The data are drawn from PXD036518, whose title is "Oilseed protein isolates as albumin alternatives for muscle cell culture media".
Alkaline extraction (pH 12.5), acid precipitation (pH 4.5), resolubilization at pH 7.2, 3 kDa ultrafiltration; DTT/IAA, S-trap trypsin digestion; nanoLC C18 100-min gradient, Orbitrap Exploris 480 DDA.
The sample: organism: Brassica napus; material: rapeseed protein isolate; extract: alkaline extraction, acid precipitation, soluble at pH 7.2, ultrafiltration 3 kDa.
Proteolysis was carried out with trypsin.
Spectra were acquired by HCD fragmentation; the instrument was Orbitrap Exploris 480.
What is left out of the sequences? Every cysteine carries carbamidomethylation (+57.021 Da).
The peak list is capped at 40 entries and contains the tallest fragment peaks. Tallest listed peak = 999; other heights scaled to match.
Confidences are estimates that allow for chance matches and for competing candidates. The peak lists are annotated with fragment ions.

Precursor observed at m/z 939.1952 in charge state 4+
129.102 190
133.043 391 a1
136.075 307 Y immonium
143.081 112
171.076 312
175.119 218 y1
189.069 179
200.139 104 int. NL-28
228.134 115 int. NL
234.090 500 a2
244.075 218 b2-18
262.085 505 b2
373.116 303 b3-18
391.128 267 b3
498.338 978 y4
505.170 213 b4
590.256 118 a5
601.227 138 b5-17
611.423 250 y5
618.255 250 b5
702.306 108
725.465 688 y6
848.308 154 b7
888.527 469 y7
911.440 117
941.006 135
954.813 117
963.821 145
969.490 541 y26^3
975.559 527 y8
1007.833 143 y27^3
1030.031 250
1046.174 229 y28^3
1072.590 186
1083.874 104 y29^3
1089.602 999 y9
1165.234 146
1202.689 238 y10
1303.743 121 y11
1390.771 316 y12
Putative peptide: CTENLDDPSSADVYKPSLGYISTLNSYNLPILR with a calcium ion in place of two protons (+37.947 Da) (unlocalised)
Estimated probability: 90%
Observed mass: 3752.752 Da